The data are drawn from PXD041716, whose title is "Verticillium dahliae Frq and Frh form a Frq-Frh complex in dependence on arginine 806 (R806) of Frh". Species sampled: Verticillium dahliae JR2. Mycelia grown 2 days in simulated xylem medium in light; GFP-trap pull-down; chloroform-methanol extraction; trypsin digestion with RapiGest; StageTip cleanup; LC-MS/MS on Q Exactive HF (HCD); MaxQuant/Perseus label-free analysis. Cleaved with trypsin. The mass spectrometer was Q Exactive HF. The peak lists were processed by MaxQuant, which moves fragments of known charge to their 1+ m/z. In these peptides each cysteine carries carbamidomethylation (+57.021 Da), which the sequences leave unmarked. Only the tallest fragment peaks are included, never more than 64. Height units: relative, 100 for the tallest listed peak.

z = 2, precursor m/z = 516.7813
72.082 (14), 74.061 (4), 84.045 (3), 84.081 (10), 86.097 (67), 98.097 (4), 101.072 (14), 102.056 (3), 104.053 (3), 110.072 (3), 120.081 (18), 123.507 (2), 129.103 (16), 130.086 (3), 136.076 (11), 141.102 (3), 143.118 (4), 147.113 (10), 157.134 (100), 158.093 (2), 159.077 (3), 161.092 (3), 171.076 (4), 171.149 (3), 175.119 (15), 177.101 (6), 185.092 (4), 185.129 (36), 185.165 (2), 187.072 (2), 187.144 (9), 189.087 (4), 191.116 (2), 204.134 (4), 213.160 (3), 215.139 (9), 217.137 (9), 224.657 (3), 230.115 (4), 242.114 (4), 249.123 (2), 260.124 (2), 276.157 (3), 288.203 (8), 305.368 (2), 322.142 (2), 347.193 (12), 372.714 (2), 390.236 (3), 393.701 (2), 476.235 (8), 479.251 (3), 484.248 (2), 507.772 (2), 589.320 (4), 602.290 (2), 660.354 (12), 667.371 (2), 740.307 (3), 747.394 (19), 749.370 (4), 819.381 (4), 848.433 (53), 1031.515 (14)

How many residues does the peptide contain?
The peptide has 10 residues.

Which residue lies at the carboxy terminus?
It is lysine (K).

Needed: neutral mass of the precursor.
(m/z − 1.00728) × 2 = 1031.548 Da.

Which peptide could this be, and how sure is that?
AITSALEAEK
Match confidence: 99%

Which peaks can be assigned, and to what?
y1+ (147.113) | y2+ (276.157) | y3+ (347.193) | y4+ (476.235) | y5+ (589.320) | y6+ (660.354) | y7+ (747.394) | y8+ (848.433) | b2+ (185.129) | y1-H2O+ (129.103) | y1-NH3+ (130.086) | a2+ (157.134) | precursor-H2O++ (507.772) | internal SA (159.077) | internal TS-CO (161.092) | internal TS-H2O (171.076) | internal IT-CO (187.144) | internal TS (189.087) | internal IT (215.139) | internal TSA-H2O (242.114) | internal TSA (260.124) | Imm-T (74.061) | Imm-E-H2O (84.045) | Imm-K-NH3 (84.081) | Imm-L/I (86.097) | Imm-E (102.056)